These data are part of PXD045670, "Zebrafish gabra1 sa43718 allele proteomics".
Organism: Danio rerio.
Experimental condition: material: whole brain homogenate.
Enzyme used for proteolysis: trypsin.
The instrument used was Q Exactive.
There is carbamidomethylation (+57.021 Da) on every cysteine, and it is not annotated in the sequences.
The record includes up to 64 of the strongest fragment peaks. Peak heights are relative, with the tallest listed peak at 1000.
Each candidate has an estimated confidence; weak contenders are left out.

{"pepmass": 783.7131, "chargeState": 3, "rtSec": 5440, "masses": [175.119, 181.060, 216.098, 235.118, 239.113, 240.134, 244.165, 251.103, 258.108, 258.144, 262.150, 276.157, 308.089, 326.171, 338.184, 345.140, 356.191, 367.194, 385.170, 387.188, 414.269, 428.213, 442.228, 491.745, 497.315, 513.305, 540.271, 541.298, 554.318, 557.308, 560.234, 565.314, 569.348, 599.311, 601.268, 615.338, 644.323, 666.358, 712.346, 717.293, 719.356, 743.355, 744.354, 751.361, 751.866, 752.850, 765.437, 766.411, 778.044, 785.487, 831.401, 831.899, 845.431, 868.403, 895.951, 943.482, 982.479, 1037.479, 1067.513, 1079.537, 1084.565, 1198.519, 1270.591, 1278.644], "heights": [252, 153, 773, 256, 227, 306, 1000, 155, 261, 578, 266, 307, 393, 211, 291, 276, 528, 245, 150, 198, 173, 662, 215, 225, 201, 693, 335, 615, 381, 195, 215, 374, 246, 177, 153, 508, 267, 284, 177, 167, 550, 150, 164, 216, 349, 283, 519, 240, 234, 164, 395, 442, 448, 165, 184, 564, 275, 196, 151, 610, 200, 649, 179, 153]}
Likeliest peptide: SQSQEKPAESPTPHTEPIEEK
Assignment confidence: high
Also possible: n/a
Molecular formula: C99H157N27O39 | Monoisotopic mass: 2348.1132 Da | Mass error: +1.8 ppm | Protein match: Band 4.1-like protein 2 isoform X1 (wu:fi46h04, A0AC58I782) | Observed mass: 2348.117 Da | Residues the ladder does not order: S1-Q2, S3-E5, P7-T12, T15-E16, P17-E19, E20-K21
Fragment annotation:
- b2, 216.098
- y2-H2O, 258.144
- y2, 276.157
- internal-SQE, 345.140
- internal-PAES, 385.170
- y3-H2O, 387.188
- y8^2, 491.745
- y9^2, 540.271
- b5, 560.234
- y5, 615.338
- b14-NH3^2, 744.354
- b14^2, 752.850
- precursor-NH3^3, 778.044
- y15^2, 831.401
- y15^2 isotope, 831.899
- y7, 845.431
- y8, 982.479
- b19^2, 1037.479
- y19^2, 1067.513
- y9, 1079.537
- b12, 1270.591